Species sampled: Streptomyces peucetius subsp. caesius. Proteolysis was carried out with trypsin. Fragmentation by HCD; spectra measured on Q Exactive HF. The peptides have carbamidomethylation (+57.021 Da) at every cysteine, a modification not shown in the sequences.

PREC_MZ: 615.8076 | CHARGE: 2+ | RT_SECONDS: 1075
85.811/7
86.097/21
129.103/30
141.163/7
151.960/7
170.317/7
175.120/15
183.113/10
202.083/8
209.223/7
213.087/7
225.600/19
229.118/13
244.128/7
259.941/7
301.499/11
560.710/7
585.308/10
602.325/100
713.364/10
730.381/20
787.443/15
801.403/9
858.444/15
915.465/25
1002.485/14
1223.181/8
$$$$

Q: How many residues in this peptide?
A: Its length is 13 residues.

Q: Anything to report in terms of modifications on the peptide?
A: Nope.

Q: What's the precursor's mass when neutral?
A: Taking the proton mass 1.00728 off the m/z and then multiplying by 2 gives 1229.601 Da.

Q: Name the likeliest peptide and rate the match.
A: LDSGGAQPSTAAR
ID confidence: 99%

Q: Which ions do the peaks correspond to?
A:
86.097,imm. L/I
175.120,y1
202.083,internal SGG
229.118,b2
244.128,internal TAA
602.325,y6
713.364,y7-NH3
730.381,y7
858.444,y9
915.465,y10

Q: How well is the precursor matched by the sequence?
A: Referenced to the computed m/z of 615.8073, the error is +0.5 ppm.

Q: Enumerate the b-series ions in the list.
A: b2.